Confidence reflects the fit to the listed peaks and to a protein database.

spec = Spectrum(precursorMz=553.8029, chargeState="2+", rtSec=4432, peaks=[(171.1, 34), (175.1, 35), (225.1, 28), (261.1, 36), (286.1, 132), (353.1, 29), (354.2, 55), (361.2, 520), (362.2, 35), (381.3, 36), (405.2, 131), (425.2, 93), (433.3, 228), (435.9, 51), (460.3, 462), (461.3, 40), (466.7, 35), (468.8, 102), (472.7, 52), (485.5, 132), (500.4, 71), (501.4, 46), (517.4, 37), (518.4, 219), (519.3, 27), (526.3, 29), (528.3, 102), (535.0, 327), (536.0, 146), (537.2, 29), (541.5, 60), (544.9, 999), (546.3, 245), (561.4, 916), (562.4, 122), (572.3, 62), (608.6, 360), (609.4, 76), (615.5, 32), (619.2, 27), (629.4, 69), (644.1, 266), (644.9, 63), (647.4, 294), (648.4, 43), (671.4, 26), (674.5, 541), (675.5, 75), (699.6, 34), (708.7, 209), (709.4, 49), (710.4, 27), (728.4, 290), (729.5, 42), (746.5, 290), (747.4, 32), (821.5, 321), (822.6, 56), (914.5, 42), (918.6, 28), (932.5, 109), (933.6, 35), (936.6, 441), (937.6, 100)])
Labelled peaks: 175.1 (y1 +R); 361.2 (y2 +W); 460.3 (y3 +V); 561.4 (y4 +T); 674.5 (y5 +L); 821.5 (y6 +F); 936.6 (y7 +D); 468.8 (y7(2+)); 171.1 (b2 +GL); 286.1 (b3 +D); 433.3 (b4 +F); 546.3 (b5 +L); 647.4 (b6 +T); 746.5 (b7 +V); 932.5 (b8 +W); 528.3 (b5-H2O); 629.4 (b6-H2O); 728.4 (b7-H2O); 914.5 (b8-H2O); 518.4 (a5); 544.9 (prec-H2O(2+)); 362.2 (y2 iso1); 461.3 (y3 iso1); 562.4 (y4 iso1); 648.4 (b6 iso1); 675.5 (y5 iso1); 729.5 (b7-H2O iso1); 747.4 (b7 iso1); 822.6 (y6 iso1); 933.6 (b8 iso1); 937.6 (y7 iso1)
Candidates:
- GLDFLTVWR (firm, 99%)
Elemental formula: C53H79N13O13; Monoisotopic mass: 1105.5920 Da; Precursor mass error: -0.7 ppm; Share of listed intensity explained: 72%; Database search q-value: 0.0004; Observed mass: 1105.591 Da; Stretches of unproven order: G1-L2

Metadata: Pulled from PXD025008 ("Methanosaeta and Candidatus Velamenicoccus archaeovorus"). Sample details: run type: fraction series; organism: Methanosaeta and Candidatus Velamenicoccus archaeovorus (enrichment culture); material: cells; medium: methanogenic medium with limonene as carbon source; fraction: gel slice 10. Proteolytic enzyme: trypsin. Instrument used: LTQ Orbitrap Velos. Fragmentation used: CID. Expect fragment mass errors of up to 0.5 m/z.